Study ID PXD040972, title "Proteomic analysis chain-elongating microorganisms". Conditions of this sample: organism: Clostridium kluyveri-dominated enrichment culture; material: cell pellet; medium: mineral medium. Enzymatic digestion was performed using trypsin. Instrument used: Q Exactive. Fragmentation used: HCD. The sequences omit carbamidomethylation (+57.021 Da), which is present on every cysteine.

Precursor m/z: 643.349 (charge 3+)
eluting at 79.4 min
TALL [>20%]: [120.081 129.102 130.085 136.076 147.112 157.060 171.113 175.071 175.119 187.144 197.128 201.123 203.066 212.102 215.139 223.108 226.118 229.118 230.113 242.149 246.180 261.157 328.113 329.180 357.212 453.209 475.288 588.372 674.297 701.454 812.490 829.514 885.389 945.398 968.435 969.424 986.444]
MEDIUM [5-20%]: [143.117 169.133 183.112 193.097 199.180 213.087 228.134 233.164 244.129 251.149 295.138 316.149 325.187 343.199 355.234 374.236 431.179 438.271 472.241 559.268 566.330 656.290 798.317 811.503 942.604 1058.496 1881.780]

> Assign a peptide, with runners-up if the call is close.
SDLDKDPNTIQLITQVK (confidence 99%)

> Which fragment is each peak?
129.102 y1-18 | 130.085 y1-17 | 147.112 y1 | 175.071 a2 | 187.144 int TI-28 | 197.128 int TI-18 | 201.123 int DL-28 | 203.066 b2 | 212.102 int PN | 213.087 int DP | 215.139 int TI | 228.134 int QV | 229.118 int DL | 230.113 int TQ | 242.149 int IQ | 244.129 int DK | 246.180 y2 | 316.149 b3 | 325.187 int TIQ-18 | 329.180 int NTI | 343.199 int TIQ | 355.234 int IQL | 357.212 y3-17 | 374.236 y3 | 431.179 b4 | 472.241 int DLDK | 475.288 y4 | 559.268 b5 | 588.372 y5 | 656.290 b6-18 | 674.297 b6 | 701.454 y6 | 811.503 y7-18 | 812.490 y7-17 | 829.514 y7 | 885.389 b8 | 942.604 y8 | 968.435 b9-18 | 969.424 b9-17 | 986.444 b9

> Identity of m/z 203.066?
Ion b2 is the peak at m/z 203.066: the first 2 residues (SD), charge 1+.

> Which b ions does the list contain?
b2, b3, b4, b5, b6, b8 and b9.

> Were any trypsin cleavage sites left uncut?
1; cleavage was missed after K5.

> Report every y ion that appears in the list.
y1, y2, y3, y4, y5, y6, y7 and y8.